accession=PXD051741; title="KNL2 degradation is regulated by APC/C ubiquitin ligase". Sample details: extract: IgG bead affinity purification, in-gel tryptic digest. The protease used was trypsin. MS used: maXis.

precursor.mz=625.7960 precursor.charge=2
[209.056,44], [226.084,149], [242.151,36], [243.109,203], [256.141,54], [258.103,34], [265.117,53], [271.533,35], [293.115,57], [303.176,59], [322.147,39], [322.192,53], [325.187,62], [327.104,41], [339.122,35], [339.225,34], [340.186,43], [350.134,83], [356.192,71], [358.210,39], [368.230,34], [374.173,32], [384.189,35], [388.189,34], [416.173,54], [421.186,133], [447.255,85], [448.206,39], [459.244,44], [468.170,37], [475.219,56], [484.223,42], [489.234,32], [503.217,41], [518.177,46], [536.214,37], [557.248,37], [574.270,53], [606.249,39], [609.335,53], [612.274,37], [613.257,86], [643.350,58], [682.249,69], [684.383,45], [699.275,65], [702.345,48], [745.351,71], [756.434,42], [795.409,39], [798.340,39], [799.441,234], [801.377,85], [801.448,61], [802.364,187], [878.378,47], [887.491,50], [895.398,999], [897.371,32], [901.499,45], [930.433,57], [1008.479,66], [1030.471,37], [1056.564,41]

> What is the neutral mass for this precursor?
Neutral mass = 2 × (m/z − 1.00728) = 1249.577 Da.

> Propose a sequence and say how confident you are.
NQIPVYDMDR (99%)

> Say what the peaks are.
421.19 = y3, 536.21 = y4, 699.28 = y5, 798.34 = y6, 895.40 = y7, 448.21 = y7++, 1008.48 = y8, 243.11 = b2, 356.19 = b3, 682.25 = y5-NH3, 878.38 = y7-NH3, 226.08 = b2-NH3, 242.15 = int(QI), 475.22 = int(PVYD)

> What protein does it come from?
Kinetochore-associated protein KNL-2 homolog (KNL2, F4KCE9), residues 557 to 566 (other genes whose proteins hold it: 3).